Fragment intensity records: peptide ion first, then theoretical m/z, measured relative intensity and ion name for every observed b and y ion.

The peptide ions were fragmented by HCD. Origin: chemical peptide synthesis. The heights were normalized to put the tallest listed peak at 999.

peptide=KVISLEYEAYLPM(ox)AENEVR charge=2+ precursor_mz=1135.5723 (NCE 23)
[175.119,55] y1
[274.187,17] y2
[517.273,31] y4
[517.282,31] b9++
[541.371,82] b5
[670.413,112] b6
[833.477,102] b7
[961.441,999] y8
[1033.556,167] b9
[1071.525,31] y18++
[1074.525,286] y9
[1196.620,264] b10
[1237.588,164] y10
[1308.625,135] y11
[1309.704,566] b11
[1437.668,47] y12
[1600.731,74] y13

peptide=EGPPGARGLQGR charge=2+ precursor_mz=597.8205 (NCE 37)
[175.119,129] y1
[187.071,54] b2
[232.140,47] y2
[284.124,42] b3
[360.199,32] y3
[379.225,10] y7++
[456.262,37] y9++
[473.283,16] y4
[504.789,135] y10++
[530.305,131] y5
[533.299,999] y11++
[665.337,17] b7
[835.442,34] b9
[911.517,27] y9
[963.501,19] b10
[1020.522,58] b11

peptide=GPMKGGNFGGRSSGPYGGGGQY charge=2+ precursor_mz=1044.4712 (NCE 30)
[155.081,489] b2
[286.122,325] b3
[310.140,60] y2
[367.161,29] y3
[414.217,291] b4
[471.238,210] b5
[481.204,44] y5
[528.260,113] b6
[538.226,193] y6
[642.303,189] b7
[645.804,52] b14++
[694.330,40] b15++
[701.289,44] y7
[775.862,160] b16++
[789.371,194] b8
[798.342,236] y8
[804.373,233] b17++
[832.884,203] b18++
[846.393,60] b9
[855.363,236] y9
[861.394,330] b19++
[889.905,249] b20++
[901.914,823] y19++
[903.414,41] b10
[942.395,67] y10
[953.934,999] b21++
[967.434,79] y20++
[1015.961,177] y21++
[1029.427,65] y11
[1059.515,117] b11
[1146.547,68] b12
[1185.528,50] y12
[1233.579,157] b13
[1242.550,142] y13
[1290.601,177] b14
[1299.571,423] y14
[1387.654,40] b15
[1446.640,224] y15
[1550.717,172] b16
[1560.683,94] y16
[1617.704,191] y17
[1674.725,675] y18
[1802.820,78] y19

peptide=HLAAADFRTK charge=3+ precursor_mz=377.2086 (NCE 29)
[147.113,234] y1
[248.160,141] y2
[251.150,490] b2
[276.169,999] y4++
[322.187,220] b3
[333.682,107] y5++
[369.201,123] y6++
[393.224,350] b4
[404.262,114] y3
[404.719,155] y7++
[440.238,237] y8++
[441.733,67] b8++
[464.262,139] b5
[492.257,68] b9++
[496.780,73] y9++
[551.330,234] y4
[579.289,257] b6
[666.357,211] y5
[737.394,156] y6
[808.431,91] y7

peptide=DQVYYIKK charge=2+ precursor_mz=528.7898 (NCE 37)
[147.113,165] y1
[244.093,999] b2
[275.208,406] y2
[276.181,3] y4++
[343.161,132] b3
[357.713,26] y5++
[388.292,185] y3
[407.247,5] y6++
[506.225,27] b4
[551.355,193] y4
[669.288,8] b5
[714.419,313] y5
[813.487,206] y6

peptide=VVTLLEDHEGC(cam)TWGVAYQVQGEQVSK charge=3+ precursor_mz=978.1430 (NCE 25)
[147.113,266] y1
[234.145,443] y2
[461.272,271] y4
[583.296,365] y10++
[647.336,635] y6
[775.394,914] y7
[789.899,166] y14++
[799.369,575] b14++
[848.904,449] b15++
[874.463,585] y8
[884.422,496] b16++
[1002.521,586] y9
[1079.517,298] b19++
[1082.000,175] y19++
[1165.585,999] y10
[1236.622,847] y11
[1300.608,178] b23++
[1354.631,327] b12
[1367.642,354] y24++
[1540.710,185] b13
[1696.800,211] b15

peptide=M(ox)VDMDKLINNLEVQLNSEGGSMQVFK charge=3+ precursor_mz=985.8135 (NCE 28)
[147.113,435] y1
[247.111,263] b2
[294.181,468] y2
[362.138,212] b3
[393.250,186] y3
[521.308,199] y4
[595.781,400] b10++
[652.323,489] b11++
[716.844,666] b12++
[739.381,142] y6
[796.402,245] y7
[849.384,176] b7
[853.424,820] y8
[962.469,477] b8
[982.466,339] y9
[1069.498,619] y10
[1183.541,999] y11
[1190.554,201] b10
[1296.625,579] y12
[1297.651,347] y23++
[1303.638,192] b11
[1424.684,253] y13
[1432.681,355] b12
[1523.752,135] y14
[1531.750,165] b13

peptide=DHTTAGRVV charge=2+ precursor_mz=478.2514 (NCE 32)
[118.086,12] y1
[217.155,12] y2
[253.093,999] b2
[354.141,101] b3
[370.178,31] b7++
[373.256,5] y3
[419.712,64] b8++
[420.738,73] y8++
[430.277,75] y4
[455.188,9] b4
[501.314,152] y5
[526.226,8] b5
[602.362,503] y6
[703.410,885] y7

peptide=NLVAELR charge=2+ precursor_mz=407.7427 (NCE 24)
[175.119,28] y1
[228.134,274] b2
[244.645,1] y4++
[288.203,133] y2
[294.179,28] y5++
[327.203,120] b3
[350.721,9] y6++
[398.240,4] b4
[417.246,54] y3
[488.283,583] y4
[587.351,999] y5
[700.435,23] y6

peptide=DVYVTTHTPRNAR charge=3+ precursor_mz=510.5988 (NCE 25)
[175.119,2] y1
[215.103,129] b2
[307.180,2] y5++
[357.704,15] y6++
[378.166,107] b3
[426.233,21] y7++
[476.757,56] y8++
[527.281,477] y9++
[576.815,447] y10++
[578.282,3] b5
[658.347,999] y11++

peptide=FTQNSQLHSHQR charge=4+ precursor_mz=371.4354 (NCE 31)
[175.119,445] y1
[249.123,167] b2
[303.178,253] y2
[332.667,699] y5++
[389.209,446] y6++
[440.236,290] y3
[491.225,129] b4
[496.755,585] y8++
[527.268,999] y4
[553.776,394] y9++
[664.327,477] y5
[777.411,154] y6

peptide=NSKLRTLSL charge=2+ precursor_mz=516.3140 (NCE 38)
[132.102,657] y1
[202.082,173] b2
[219.134,636] y2
[415.777,138] y7++
[459.293,129] y8++
[589.367,518] y5
[702.451,999] y6
[813.494,64] b7
[830.546,450] y7
[900.526,59] b8
[917.578,238] y8

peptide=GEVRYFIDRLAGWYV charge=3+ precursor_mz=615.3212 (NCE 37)
[118.086,606] y1
[187.071,101] b2
[281.150,270] y2
[442.241,84] b4
[568.796,253] b9++
[660.857,131] b11++
[689.367,999] b12++
[752.373,114] b6
[782.407,675] b13++
[863.939,150] b14++
[980.484,246] b8

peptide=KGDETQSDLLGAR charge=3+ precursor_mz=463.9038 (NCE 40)
[175.119,440] y1
[186.124,30] b2
[208.634,17] y4++
[246.156,54] y2
[301.151,119] b3
[303.178,999] y3
[330.153,5] b6++
[373.669,7] b7++
[416.262,792] y4
[430.193,121] b4
[529.346,330] y5
[531.241,124] b5
[545.280,7] y10++
[644.373,131] y6
[659.299,60] b6
[731.405,151] y7
[746.332,15] b7
[861.358,194] b8
[974.443,23] b9